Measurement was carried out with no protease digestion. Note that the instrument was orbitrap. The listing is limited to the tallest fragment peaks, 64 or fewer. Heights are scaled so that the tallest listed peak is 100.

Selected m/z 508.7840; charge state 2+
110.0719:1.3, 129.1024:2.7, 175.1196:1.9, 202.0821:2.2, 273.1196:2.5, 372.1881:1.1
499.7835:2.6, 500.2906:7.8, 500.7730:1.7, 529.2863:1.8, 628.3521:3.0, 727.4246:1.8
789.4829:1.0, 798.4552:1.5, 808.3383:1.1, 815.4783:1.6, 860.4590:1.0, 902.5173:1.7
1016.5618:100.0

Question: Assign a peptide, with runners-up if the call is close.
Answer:
1. NSAVVSRQR [0.99]

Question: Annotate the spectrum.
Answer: 1016.5618 (prec); 628.3521 (y5-NH3); 499.7835 (prec-H2O 2+); 273.1196 (b3); 202.0821 (b2); 175.1196 (y1); 529.2863 (y4-NH3); 727.4246 (y6-NH3); 902.5173 (y8); 815.4783 (y7); 798.4552 (y7-NH3); 372.1881 (b4)

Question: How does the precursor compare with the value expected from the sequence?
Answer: The calculated value is m/z 508.7834, and the resulting error is +1.1 ppm.